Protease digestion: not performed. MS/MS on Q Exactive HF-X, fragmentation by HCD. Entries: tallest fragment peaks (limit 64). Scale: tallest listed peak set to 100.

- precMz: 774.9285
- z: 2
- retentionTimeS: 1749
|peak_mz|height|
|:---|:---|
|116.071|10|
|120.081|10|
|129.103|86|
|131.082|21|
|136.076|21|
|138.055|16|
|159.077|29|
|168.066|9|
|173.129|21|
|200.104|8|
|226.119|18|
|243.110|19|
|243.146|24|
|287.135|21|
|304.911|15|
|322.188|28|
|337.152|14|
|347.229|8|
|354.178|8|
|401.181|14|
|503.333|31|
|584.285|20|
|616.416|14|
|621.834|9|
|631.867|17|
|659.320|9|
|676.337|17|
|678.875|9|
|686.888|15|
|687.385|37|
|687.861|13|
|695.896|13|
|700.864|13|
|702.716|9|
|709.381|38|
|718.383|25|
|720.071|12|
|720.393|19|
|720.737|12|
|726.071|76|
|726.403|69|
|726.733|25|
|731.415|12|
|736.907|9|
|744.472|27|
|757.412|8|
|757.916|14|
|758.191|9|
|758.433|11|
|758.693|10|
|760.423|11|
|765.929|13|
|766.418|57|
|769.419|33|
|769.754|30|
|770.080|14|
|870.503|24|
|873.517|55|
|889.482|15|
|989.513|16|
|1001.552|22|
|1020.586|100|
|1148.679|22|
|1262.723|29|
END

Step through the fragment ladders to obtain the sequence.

Precursor record: m/z 774.9285 | charge 2+ | neutral mass 1547.842 Da.

y fragments, read from the C-terminus, starting with one water and one proton (19.018):
y 347.229: +328.211 = a gap that this step does not resolve
y 503.333: +156.104 = R
y 616.416: +113.083 = L/I
y 744.472: +128.056 = Q
y 873.517: +129.045 = E
y 1020.586: +147.069 = F
y 1148.679: +128.093 = K
y 1262.723: +114.044 = N
Gap between the last y ion and the whole peptide (MH+): 286.13 = a gap that this step does not resolve

b series, N-terminal end first, starting from the mass of a proton (1.007):
b2 159.077: +158.070 = a gap consistent with A + S, or G + T
b3 287.135: +128.058 = Q
b4 401.181: +114.046 = N
b6 676.337: +275.156 = a gap consistent with F + K

Result: {158.070}QNKFEQLR{328.211}, incomplete where a mass is shown. Leu and Ile weigh the same, so both are written L.

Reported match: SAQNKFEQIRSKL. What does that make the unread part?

SA accounts for the 158.070 gap (calc. 158.069).
SKL accounts for the 328.211 gap (calc. 328.211).
The whole peptide comes to 1547.842 Da, against 1547.842 measured.

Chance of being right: 0.99
Peak assignments: Imm-F at 120.081, a2 at 131.082, b2 at 159.077, internal AQ at 200.104, internal QN at 243.110, internal NK at 243.146, b3 at 287.135, y3 at 347.229, b4 at 401.181, y4 at 503.333, y5 at 616.416, y10²⁺ at 631.867, b6-NH3 at 659.320, b6 at 676.337, y11-H2O²⁺ at 686.888, y11-NH3²⁺ at 687.385, y11²⁺ at 695.896, b12-NH3²⁺ at 700.864, b12²⁺ at 709.381, y12²⁺ at 731.415, y6 at 744.472, precursor-H2O²⁺ at 765.929, precursor-NH3²⁺ at 766.418, y7 at 873.517, y8 at 1020.586, y9 at 1148.679, y10 at 1262.723